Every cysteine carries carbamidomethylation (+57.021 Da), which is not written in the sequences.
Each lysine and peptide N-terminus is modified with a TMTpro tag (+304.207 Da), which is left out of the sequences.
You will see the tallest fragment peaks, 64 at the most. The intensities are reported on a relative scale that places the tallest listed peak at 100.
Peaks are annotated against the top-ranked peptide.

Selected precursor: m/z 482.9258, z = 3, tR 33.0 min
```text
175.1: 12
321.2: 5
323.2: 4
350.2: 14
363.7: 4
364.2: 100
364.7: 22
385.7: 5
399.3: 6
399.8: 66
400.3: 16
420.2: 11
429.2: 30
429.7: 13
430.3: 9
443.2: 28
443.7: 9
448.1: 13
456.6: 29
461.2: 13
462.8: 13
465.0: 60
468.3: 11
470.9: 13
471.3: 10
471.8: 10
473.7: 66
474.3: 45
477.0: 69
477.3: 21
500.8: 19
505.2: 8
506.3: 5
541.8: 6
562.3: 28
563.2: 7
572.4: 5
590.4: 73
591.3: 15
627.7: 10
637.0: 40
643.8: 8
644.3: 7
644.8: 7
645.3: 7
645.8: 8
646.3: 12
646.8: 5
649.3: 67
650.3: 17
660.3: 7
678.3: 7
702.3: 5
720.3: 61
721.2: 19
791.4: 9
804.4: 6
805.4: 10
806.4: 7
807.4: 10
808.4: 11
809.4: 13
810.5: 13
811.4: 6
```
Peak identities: 175.1 y1 +R | 505.2 y5 | 562.3 y6 +G | 649.3 y7 +S | 720.3 y8 +A | 429.2 y9++ +H | 477.3 b2 +AT | 590.4 b3 +L | 364.2 b4++ +H | 399.8 b5++ +A | 443.2 b6++ +S | 637.0 b11++ | 702.3 y8-H2O | 420.2 y9-H2O++ | 572.4 b3-H2O | 462.8 b7-H2O++ | 541.8 b9-H2O++ | 477.0 p-H2O+++ | 563.2 y6 isotope | 591.3 b3 isotope | 650.3 y7 isotope | 721.2 y8 isotope
Sequence: ATLHASGSAGDR (0.99)
Molecular formula: C53[13C]7H100N18[15N]2O21; Backbone bonds with an ion: 7 of 11; Organism: Streptomyces formicae; Measured neutral mass: 1445.756 Da

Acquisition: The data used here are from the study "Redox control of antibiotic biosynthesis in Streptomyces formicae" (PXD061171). Sample source (organism): Streptomyces formicae. Sample details: material: whole-cell biomass; medium: SFM agar; time: 5 days growth. Protein cleavage by trypsin. Acquisition details: instrument Orbitrap Eclipse, fragmentation CID. Expect fragment mass errors of up to 0.5 m/z.